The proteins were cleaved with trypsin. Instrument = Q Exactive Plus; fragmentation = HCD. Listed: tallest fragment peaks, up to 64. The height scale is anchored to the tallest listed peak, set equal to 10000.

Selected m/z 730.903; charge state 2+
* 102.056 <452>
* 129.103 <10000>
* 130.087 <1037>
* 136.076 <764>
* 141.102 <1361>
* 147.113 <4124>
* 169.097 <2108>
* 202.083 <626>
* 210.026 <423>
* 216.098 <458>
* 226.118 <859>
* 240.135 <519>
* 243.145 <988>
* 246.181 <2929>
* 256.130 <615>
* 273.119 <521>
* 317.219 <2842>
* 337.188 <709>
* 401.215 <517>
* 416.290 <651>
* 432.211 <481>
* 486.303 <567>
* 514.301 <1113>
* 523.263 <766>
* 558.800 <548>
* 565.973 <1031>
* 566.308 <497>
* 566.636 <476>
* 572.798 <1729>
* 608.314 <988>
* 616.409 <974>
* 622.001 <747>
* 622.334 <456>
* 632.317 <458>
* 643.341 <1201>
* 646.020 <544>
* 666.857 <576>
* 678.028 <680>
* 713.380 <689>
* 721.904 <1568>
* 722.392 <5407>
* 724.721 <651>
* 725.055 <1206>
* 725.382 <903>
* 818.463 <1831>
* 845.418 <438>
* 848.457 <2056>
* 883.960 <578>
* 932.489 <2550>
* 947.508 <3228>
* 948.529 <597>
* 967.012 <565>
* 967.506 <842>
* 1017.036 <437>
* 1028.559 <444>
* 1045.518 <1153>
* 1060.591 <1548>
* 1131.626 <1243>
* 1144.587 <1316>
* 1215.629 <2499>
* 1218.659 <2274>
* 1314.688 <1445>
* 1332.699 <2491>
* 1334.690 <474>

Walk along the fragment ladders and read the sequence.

The neutral mass of the precursor (m/z 730.903, 2+) is 1459.791 Da.

We read the y series from the C-terminus, starting from water plus a proton (19.018):
y1 147.113: +128.095 = K
y2 246.181: +99.068 = V
y3 317.219: +71.038 = A
y4 416.290: +99.071 = V
y6 616.409: +200.119 = tentatively L/I + S, or T + V, order unknown
y8 818.463: +202.054 = tentatively D + S, order unknown
y9 947.508: +129.045 = E
y10 1060.591: +113.083 = L/I
y11 1131.626: +71.035 = A
y12 1218.659: +87.033 = S
y13 1332.699: +114.040 = N
How far from the last y ion to MH+? 128.10 = K

From a start of one proton (1.007), the b ions read from the N-terminal end:
b2 243.145: +242.138 = tentatively E + L/I, or K + N, order unknown
b4 401.215: +158.070 = tentatively A + S, or G + T, order unknown
b5 514.301: +113.086 = L/I
b6 643.341: +129.040 = E
b? 1045.518: +402.177 = a gap that this step does not resolve
b? 1144.587: +99.069 = V
b? 1215.629: +71.042 = A
b? 1314.688: +99.059 = V
Interval from the last b ion to the full peptide (MH+ less H2O): 128.10 = K

Sequence with mass gaps: KNSALE[202.054][200.119]VAVK. Leu and Ile weigh the same, so both are written L.

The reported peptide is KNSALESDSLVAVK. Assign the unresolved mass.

202.054: SD, 202.059 by calculation
200.119: SL, 200.116 by calculation
Calculated mass 1459.788 Da; observed 1459.791 Da.

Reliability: 99%
Annotated peaks: 147.113 y1+ +K, 246.181 y2+ +V, 317.219 y3+ +A, 416.290 y4+ +V, 616.409 y6+ +SL, 818.463 y8+ +SD, 947.508 y9+ +E, 1060.591 y10+ +L, 1131.626 y11+ +A, 1218.659 y12+ +S, 1332.699 y13+ +N, 666.857 y13++, 243.145 b2+ +KN, 401.215 b4+ +SA, 514.301 b5+ +L, 643.341 b6+ +E, 1045.518 b10+, 523.263 b10++, 1144.587 b11+ +V, 572.798 b11++, 1215.629 b12+ +A, 608.314 b12++, 1314.688 b13+ +V, 129.103 y1-H2O+, 130.087 y1-NH3+, 226.118 b2-NH3+, 486.303 a5+, 721.904 precursor-H2O++, 722.392 precursor-NH3++, 202.083 internal-NS, 273.119 internal-NSA, 102.056 Imm-E